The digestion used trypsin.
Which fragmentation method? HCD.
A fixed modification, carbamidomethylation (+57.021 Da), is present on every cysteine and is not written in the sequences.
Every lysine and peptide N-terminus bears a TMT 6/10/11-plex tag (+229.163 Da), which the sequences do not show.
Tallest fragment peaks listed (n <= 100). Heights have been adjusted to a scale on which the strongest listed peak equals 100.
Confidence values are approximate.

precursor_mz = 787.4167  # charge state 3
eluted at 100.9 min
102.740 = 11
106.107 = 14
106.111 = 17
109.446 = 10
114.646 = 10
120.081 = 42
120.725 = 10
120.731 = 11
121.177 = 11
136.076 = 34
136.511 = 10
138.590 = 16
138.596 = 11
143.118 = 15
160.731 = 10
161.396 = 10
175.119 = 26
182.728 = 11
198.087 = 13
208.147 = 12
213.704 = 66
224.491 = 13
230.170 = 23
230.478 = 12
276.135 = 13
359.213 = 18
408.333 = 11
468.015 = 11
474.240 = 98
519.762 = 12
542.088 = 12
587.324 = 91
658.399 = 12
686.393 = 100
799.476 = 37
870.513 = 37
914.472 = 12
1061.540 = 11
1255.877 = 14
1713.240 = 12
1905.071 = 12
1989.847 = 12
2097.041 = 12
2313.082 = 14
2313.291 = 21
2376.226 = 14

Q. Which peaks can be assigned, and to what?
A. 686.393 -> b4 | 474.240 -> b2 | 587.324 -> b3 | 120.081 -> imm F | 799.476 -> b5 | 870.513 -> b6 | 136.076 -> imm Y | 175.119 -> y1 | 230.170 -> whole tag | 359.213 -> b1 | 276.135 -> int. FQ | 658.399 -> a4 | 914.472 -> y7 | 1061.540 -> y8

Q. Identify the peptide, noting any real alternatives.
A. EDIVLAVDNTFLTSYFQR (99%)

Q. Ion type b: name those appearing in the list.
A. b1, b2, b3, b4, b5 and b6.

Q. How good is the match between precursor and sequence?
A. The calculated m/z equals 787.4160; accordingly, the error equals +0.8 ppm.